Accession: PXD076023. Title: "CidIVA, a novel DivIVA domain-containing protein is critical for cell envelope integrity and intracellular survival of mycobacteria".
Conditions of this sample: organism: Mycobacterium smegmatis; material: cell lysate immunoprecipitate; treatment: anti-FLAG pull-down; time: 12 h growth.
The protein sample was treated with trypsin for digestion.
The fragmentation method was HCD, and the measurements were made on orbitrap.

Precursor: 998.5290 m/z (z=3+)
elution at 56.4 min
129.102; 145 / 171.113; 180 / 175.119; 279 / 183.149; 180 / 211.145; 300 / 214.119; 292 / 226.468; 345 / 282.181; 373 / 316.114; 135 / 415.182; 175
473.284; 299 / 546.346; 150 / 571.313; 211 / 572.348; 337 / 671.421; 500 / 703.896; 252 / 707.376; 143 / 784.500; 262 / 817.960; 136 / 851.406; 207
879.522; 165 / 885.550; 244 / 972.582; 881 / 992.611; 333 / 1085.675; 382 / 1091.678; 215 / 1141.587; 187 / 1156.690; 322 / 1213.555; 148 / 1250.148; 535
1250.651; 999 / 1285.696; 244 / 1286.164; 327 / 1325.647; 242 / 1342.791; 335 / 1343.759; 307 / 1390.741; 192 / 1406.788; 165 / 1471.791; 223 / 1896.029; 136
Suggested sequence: VNPLAPAELVIDHSVILDVFGNASAFER (confidence 60%)
Peak labels:
y1 175.119
b2 214.119
y8 851.406
y23++ 1250.148
y23++ iso1 1250.651
y12 1325.647
y26++ 1390.741